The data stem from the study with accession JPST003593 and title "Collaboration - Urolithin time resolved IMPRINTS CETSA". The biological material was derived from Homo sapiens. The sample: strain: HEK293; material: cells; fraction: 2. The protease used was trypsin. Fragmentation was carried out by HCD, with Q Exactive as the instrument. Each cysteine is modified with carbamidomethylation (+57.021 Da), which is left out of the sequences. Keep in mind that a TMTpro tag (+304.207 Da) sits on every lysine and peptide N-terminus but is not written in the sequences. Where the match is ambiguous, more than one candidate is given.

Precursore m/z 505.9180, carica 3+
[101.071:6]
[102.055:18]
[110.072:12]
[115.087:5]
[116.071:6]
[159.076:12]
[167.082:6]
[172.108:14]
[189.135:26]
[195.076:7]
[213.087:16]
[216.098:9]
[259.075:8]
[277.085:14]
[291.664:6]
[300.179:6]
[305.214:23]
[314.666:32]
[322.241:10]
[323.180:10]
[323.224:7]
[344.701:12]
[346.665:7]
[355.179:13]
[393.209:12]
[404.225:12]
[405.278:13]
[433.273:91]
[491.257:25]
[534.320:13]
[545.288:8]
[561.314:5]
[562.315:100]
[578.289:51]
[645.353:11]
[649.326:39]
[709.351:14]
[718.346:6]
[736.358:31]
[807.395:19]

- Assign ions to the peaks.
  189.14 is y1 +R(+14.02), 404.23 is y3 +SQ, 491.26 is y4 +S, 578.29 is y5 +S, 649.33 is y6 +A, 736.36 is y7 +S, 807.40 is y8 +A, 433.27 is b1 +Q, 562.32 is b2 +E, 709.35 is b3 +M(+15.99), 172.11 is y1-17, 718.35 is y7-18, 545.29 is b2-17, 645.35 is b3-64, 405.28 is a1, 534.32 is a2, 159.08 is internal AS, 216.10 is internal SQ, 259.08 is internal EM(+15.99)-18, 277.09 is internal EM(+15.99), 101.07 is imm Q, 102.06 is imm E, 305.21 is intact tag

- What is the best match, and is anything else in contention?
  QEM(+15.99)ASASSSQR(+14.02)
Match confidence: fairly confident
Not ruled out: n/a

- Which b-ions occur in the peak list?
  b1, b2 and b3.

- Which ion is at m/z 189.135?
  m/z 189.135 is due to y1, that is, the last residue (R), charge 1+.

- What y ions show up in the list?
  y1, y3, y4, y5, y6, y7 and y8.

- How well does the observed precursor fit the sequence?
  Calculated m/z 505.9179 implies an error of +0.1 ppm.